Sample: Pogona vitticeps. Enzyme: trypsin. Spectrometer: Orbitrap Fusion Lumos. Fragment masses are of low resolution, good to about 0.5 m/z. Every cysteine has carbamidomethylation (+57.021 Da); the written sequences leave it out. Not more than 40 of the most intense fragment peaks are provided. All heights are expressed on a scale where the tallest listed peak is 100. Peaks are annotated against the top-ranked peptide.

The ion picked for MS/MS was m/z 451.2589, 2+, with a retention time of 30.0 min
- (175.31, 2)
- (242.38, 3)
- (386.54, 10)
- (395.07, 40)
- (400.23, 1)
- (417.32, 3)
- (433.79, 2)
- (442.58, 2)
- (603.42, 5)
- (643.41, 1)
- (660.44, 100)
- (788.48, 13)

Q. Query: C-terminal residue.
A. The residue is arginine (R).

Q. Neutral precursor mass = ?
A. Result 900.503 Da; calc: (m/z − 1.00728) × 2.

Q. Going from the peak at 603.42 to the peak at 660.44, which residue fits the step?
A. Peak-to-peak difference 57.02; matches glycine (G), residue mass 57.02.

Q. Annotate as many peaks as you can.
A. y6 = 660.44, y7^2 = 395.07, y7 = 788.48, y5 = 603.42, b2 = 242.38, y3 = 417.32, y1 = 175.31, y6-NH3 = 643.41

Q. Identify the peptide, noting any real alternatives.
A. IKGGEIER (prob. 99%)

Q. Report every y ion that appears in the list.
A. y1, y3, y5, y6 and y7.

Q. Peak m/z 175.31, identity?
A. The ion observed at m/z 175.31 is y1. It represents the last residue (R), charge 1+.